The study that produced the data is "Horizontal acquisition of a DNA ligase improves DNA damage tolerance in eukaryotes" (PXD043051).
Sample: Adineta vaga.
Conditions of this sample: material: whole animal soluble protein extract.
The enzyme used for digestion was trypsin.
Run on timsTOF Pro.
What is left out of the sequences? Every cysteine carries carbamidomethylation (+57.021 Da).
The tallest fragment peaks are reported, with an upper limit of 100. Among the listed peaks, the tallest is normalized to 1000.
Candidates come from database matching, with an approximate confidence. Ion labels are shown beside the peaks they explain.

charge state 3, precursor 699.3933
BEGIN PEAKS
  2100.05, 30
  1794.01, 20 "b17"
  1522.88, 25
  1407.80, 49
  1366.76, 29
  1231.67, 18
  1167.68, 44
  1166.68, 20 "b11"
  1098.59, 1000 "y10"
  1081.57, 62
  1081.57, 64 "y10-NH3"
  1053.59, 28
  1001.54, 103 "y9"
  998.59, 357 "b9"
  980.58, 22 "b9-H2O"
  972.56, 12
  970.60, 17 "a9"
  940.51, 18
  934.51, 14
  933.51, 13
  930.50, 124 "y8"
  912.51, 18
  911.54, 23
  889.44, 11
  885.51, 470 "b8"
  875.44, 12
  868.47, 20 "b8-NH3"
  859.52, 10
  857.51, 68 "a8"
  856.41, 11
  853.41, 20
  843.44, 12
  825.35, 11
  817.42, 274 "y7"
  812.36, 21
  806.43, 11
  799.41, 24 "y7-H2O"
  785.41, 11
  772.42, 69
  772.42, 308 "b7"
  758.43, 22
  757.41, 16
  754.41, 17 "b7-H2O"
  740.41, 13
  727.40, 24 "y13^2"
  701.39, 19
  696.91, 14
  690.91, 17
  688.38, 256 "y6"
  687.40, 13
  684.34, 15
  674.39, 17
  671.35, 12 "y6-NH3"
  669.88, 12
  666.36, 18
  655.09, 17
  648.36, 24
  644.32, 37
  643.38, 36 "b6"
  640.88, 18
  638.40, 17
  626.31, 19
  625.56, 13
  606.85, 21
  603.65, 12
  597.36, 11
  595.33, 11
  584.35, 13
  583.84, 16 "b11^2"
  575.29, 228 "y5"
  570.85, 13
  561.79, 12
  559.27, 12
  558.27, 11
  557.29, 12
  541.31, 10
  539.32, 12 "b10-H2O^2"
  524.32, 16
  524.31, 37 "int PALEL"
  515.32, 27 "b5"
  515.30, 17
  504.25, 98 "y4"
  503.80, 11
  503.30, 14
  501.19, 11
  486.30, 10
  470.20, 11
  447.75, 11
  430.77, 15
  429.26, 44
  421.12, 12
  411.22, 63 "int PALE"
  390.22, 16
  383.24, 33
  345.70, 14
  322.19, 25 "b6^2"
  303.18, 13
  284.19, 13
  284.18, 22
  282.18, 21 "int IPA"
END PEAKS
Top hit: KLSSVQELIPALELANSQR (confidence 0.50); alternatively KISSVQELIPALELANSQR (confidence 0.50)
The sequence fits with Ile and with Leu.